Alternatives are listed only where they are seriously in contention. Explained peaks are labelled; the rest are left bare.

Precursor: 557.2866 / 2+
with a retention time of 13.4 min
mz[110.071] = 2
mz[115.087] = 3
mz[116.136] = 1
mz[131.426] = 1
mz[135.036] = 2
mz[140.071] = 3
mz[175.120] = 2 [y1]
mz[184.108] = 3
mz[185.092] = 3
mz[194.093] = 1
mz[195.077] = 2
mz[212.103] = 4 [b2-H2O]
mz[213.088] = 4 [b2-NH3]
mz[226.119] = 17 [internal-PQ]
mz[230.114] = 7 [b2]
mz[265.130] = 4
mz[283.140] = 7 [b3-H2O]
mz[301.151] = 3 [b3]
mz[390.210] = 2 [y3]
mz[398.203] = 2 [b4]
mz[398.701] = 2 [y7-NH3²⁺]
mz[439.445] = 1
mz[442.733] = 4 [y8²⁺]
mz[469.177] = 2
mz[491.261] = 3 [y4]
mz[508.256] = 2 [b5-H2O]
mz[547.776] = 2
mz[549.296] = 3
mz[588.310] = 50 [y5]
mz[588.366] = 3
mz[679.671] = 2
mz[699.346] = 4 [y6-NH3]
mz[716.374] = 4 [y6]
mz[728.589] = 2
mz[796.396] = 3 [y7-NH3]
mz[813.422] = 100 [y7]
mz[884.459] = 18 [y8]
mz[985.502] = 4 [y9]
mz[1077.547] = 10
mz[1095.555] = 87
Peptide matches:
* QTAPQPTSQR (0.99)
Calculated monoisotopic mass: 1112.5574 Da | Error: +1.1 ppm | Species: Homo sapiens

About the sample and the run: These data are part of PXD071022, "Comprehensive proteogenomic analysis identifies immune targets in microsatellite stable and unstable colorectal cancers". The sample was prepared from Homo sapiens. Conditions of this sample: material: primary tumor tissue (colon); clinical group: colorectal adenocarcinoma; extract: HLA class I peptides (W6/32 immunoprecipitation). The experiment did not involve protease digestion of the sample. The measurements were made on Orbitrap Ascend.